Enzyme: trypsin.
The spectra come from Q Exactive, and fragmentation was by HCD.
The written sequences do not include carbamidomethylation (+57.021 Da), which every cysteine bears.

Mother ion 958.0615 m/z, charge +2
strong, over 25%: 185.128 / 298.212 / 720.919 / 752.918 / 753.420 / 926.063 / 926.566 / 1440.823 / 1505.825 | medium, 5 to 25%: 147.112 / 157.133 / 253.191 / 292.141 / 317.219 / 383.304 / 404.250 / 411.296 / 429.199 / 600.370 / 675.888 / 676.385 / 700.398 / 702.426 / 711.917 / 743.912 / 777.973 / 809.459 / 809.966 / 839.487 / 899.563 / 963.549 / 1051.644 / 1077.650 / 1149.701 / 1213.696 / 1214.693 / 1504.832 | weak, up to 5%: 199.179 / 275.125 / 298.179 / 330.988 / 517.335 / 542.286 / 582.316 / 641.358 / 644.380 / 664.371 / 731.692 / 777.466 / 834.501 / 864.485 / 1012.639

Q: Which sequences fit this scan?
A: ALLLPGHHLVTVM[Oxidation]LSGIK [0.99]

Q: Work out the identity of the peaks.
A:
147.112 y1
317.219 y3
404.250 y4
517.335 y5
664.371 y6
864.485 y8
963.549 y9
1213.696 y11
675.888 y12^2+
1504.832 y14
752.918 y14^2+
809.459 y15^2+
185.128 b2
298.212 b3
411.296 b4
702.426 b7
839.487 b8
1051.644 b10
600.370 y6-CH4SO
1012.639 y10-CH4SO
1149.701 y11-CH4SO
1440.823 y14-CH4SO
720.919 y14-CH4SO^2+
743.912 y14-H2O^2+
777.466 y15-CH4SO^2+
157.133 a2
383.304 a4
926.063 parent-CH4SO^2+
275.125 int HH
292.141 int PGH
429.199 int PGHH
542.286 int PGHHL
676.385 y12^2+ isotope
753.420 y14^2+ isotope
809.966 y15^2+ isotope
926.566 parent-CH4SO^2+ isotope
1214.693 y11 isotope
1505.825 y14 isotope

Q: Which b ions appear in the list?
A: b2, b3, b4, b7, b8 and b10.

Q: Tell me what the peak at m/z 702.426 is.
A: m/z 702.426: b7, the first 7 residues (ALLLPGH), charge 1+.

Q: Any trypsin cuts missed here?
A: The peptide contains none.

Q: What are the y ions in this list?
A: y1, y3, y4, y5, y6, y8, y9, y11, y12, y14 and y15.